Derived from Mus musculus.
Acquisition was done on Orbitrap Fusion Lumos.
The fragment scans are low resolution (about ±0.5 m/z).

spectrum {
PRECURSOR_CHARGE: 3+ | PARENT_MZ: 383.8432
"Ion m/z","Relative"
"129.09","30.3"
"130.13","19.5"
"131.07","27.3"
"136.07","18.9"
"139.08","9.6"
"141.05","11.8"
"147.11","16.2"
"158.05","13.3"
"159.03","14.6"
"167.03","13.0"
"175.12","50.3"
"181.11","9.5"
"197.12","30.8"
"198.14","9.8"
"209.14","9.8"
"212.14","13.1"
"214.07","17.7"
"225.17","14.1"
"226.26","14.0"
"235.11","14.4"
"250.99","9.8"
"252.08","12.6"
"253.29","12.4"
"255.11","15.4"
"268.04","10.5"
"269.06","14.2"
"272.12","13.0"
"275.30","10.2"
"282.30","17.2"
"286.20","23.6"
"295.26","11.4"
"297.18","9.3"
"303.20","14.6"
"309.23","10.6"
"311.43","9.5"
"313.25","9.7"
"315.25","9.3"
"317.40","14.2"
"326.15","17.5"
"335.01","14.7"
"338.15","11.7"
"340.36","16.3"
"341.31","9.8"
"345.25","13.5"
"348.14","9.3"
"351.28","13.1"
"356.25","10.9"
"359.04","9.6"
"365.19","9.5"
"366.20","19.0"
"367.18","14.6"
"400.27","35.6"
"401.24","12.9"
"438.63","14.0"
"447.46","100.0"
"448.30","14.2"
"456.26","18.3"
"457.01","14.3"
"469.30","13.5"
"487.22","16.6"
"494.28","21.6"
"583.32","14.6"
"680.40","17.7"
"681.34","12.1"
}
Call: GTGRPNS[Phospho]PQR (leaning, 80%); or GT[Phospho]GRPNSPQR (doubtful, 20%)
Protein match: CD2 antigen cytoplasmic tail-binding protein 2 (Cd2bp2, Q9CWK3)
Location: 190-199
Protein's organism: Mus musculus
Peak annotations (first sequence): y8-H3PO4++ = 447.46, y1 = 175.12, y3 = 400.27, a2 = 131.07, y2-NH3 = 286.20, y6-H3PO4 = 680.40, y2 = 303.20, b2 = 159.03, b6 = 583.32, b5++ or y4-H3PO4++ = 235.11, b5 or y4-H3PO4 = 469.30, y3 M+1 = 401.24, b2-H2O = 141.05